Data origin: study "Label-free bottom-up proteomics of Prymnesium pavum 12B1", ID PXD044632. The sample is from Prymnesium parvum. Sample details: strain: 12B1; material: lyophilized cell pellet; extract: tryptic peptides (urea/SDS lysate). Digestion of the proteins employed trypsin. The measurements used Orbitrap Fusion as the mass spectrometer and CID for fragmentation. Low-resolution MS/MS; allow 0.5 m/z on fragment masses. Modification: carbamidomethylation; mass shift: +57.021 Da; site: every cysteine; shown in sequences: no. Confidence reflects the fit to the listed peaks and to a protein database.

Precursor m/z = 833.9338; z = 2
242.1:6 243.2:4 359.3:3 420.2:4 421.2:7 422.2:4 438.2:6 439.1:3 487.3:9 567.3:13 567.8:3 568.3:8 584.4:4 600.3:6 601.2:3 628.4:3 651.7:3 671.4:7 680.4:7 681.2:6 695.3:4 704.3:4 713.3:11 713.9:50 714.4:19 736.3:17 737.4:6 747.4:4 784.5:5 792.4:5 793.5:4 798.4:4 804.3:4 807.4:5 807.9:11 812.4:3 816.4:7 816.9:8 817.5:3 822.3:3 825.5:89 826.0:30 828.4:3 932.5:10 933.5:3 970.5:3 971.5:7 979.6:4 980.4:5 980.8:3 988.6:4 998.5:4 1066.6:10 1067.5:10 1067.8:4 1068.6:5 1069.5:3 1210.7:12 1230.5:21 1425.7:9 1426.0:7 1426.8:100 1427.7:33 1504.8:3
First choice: QIPVYSDAILEQYK
Conf.: very high, 99%
Runners-up: none
Mods: none; Theoretical neutral mass: 1665.8614 Da; Precursor mass error: -5.0 ppm; Matched intensity: 11%; Backbone bonds with an ion: 5 of 13; Organism: Prymnesium parvum
Annotated peaks:
- y4, 567.3
- y12 2+, 713.3
- y9, 1066.6
- y12, 1425.7
- b6-NH3, 671.4
- y5, 680.4
- b2, 242.1
- y8, 979.6
- b5-NH3, 584.4
- b9-NH3, 970.5